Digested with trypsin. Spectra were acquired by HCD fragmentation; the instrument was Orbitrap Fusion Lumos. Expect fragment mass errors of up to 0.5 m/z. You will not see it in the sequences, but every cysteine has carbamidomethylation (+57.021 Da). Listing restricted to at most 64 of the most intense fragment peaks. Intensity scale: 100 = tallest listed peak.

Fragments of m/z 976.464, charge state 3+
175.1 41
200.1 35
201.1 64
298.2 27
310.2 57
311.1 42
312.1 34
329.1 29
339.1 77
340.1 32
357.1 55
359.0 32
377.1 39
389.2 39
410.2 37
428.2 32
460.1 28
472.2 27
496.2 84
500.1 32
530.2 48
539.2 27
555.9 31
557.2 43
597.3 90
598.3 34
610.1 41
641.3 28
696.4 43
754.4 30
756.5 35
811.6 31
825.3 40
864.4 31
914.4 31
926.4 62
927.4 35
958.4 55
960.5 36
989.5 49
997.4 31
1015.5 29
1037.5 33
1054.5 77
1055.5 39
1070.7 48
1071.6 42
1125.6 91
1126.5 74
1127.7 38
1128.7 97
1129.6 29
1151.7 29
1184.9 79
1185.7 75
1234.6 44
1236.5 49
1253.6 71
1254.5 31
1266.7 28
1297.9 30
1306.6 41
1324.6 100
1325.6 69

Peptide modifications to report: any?
The answer is no.

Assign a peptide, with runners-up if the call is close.
EVQAEAGASATLSCEVAQAQTEVTWYK
Confidence: almost certain, 99%

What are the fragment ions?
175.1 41 ?
200.1 35 ?
201.1 64 a2
298.2 27 ?
310.2 57 y2
311.1 42 ?
312.1 34 ?
329.1 29 a3
339.1 77 b3-H2O
340.1 32 ?
357.1 55 b3
359.0 32 ?
377.1 39 ?
389.2 39 ?
410.2 37 b4-H2O
428.2 32 b4
460.1 28 ?
472.2 27 ?
496.2 84 y3
500.1 32 ?
530.2 48 ?
539.2 27 b5-H2O
555.9 31 ?
557.2 43 b5
597.3 90 y4
598.3 34 y4 iso1
610.1 41 ?
641.3 28 ?
696.4 43 y5
754.4 30 ?
756.5 35 ?
811.6 31 ?
825.3 40 y6
864.4 31 ?
914.4 31 b10
926.4 62 y7
927.4 35 y7 iso1
958.4 55 ?
960.5 36 ?
989.5 49 ?
997.4 31 ?
1015.5 29 b11
1037.5 33 ?
1054.5 77 y8
1055.5 39 y8 iso1
1070.7 48 ?
1071.6 42 ?
1125.6 91 y9
1126.5 74 y9 iso1
1127.7 38 ?
1128.7 97 ?
1129.6 29 ?
1151.7 29 ?
1184.9 79 ?
1185.7 75 ?
1234.6 44 ?
1236.5 49 ?
1253.6 71 y10
1254.5 31 y10 iso1
1266.7 28 ?
1297.9 30 ?
1306.6 41 ?
1324.6 100 y11
1325.6 69 y11 iso1